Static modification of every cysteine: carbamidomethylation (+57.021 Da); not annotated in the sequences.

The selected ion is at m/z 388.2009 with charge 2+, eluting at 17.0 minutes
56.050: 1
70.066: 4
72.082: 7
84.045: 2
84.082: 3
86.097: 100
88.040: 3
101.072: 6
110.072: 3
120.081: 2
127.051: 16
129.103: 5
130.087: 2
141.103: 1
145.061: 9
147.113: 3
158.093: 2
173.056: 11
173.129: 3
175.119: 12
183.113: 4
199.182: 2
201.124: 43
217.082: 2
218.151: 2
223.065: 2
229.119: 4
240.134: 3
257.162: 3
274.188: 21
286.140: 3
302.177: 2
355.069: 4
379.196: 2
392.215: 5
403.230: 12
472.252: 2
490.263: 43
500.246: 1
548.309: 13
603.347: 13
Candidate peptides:
* GDLSEVR, fairly confident, 90%
* GDISEVR, doubtful, 10%
The sequence fits with Ile and with Leu.
Modified residues: none | Monoisotopic mass: 774.3872 Da | Precursor mass error: +0.1 ppm | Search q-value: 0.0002 | Protein: Import inner membrane translocase, subunit Tim44 (Pden_2786, A1B5S6) | Residues: 108-114 | Stretches of unproven order: G1-D2
Fragment matches, assuming the first: 72.082 immonium V, 84.045 immonium E-18, 86.097 immonium L/I, 88.040 immonium D, 145.061 a2, 158.093 y1-17, 173.056 b2, 173.129 int(LS-28), 175.119 y1, 183.113 int(LS-18), 201.124 int(LS), 217.082 int(SE), 229.119 int(DL), 257.162 y2-17, 274.188 y2, 286.140 b3, 302.177 y5^2, 379.196 precursor-18^2, 403.230 y3, 472.252 y4-18, 490.263 y4, 603.347 y5

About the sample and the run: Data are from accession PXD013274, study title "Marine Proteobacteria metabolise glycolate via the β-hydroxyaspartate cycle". Material from Paracoccus denitrificans PD1222 was analysed. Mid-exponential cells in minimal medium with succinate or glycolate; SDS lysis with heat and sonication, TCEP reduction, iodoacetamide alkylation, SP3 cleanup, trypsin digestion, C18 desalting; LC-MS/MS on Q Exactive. Sample details: strain: PD1222; material: cells; time: mid-exponential phase; extract: SDS lysate, tryptic peptides (SP3). Proteolysis was carried out with trypsin. The instrument in this experiment was Q Exactive.